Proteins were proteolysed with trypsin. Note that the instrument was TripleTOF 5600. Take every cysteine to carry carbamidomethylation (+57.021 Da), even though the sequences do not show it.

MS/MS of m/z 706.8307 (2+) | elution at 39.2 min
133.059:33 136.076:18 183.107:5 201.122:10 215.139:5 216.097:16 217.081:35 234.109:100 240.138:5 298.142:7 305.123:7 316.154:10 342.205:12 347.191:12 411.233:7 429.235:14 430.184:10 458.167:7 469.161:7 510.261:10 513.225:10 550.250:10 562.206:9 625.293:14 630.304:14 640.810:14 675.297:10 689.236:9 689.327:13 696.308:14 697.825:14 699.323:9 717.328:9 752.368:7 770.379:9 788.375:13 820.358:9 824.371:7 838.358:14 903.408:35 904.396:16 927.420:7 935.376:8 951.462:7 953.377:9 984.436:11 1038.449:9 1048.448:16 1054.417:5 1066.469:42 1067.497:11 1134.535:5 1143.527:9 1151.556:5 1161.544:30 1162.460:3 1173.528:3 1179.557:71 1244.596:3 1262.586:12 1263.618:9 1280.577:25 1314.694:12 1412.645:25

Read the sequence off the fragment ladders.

A neutral mass of 1411.647 Da follows from the precursor at m/z 706.8307 with charge 2+.

y-ion series, C-terminus onward, starting at 19.018 (water plus a proton):
y1 133.059: +114.041 = N
y2 234.109: +101.050 = T
y3 347.191: +113.082 = L/I
y4 510.261: +163.070 = Y
y5 625.293: +115.032 = D
y ion 927.420: +302.127 = an open gap
y ion 984.436: +57.016 = G
End of the y ladder to MH+: 428.22 = an open gap

Start at 1.007 (a proton) and follow the b series from the N-terminus:
b ion 342.205: +341.198 = an open gap
b ion 429.235: +87.030 = S
b ion 630.304: +201.069 = perhaps N + S (order unknown)
b ion 717.328: +87.024 = S
b ion 788.375: +71.047 = A
b ion 903.408: +115.033 = D
b ion 1066.469: +163.061 = Y
b ion 1179.557: +113.088 = L/I
Delta mass, final b ion to full peptide (MH+ minus water): 215.09 = perhaps N + T, or Q + S (order unknown)

The complement of y 927.420 lies 144.06 from b 630.304: perhaps G + S (order unknown)

That gives <341.198>SG<144.06>SADYLTN; these steps do not settle the rest. Each L may be isoleucine.

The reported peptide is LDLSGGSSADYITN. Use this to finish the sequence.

The gap of 341.198 is LDL, calculated 341.195.
The gap of 144.06 is GS, calculated 144.053.
Whole peptide: calculated 1411.647 Da, measured 1411.647.

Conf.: 0.99
Identified fragments: 234.109 y2+, 1179.557 b12+, 1066.469 b11+, 217.081 y2-NH3+, 903.408 b10+, 133.059 y1+, 1161.544 b12-H2O+, 1280.577 b13+, 136.076 imm. Y, 216.097 y2-H2O+, 1048.448 b11-H2O+, 697.825 precursor-H2O++, 429.235 b4+, 625.293 y5+, 630.304 b7+, 696.308 y6+, 788.375 b9+, 1262.586 b13-H2O+, 342.205 b3+, 347.191 y3+, 984.436 y10+, 201.122 a2+, 510.261 y4+, 770.379 b9-H2O+, 699.323 b8-H2O+, 717.328 b8+, 927.420 y9+, 215.139 int. IT, 1054.417 y11-NH3+, 1151.556 a12+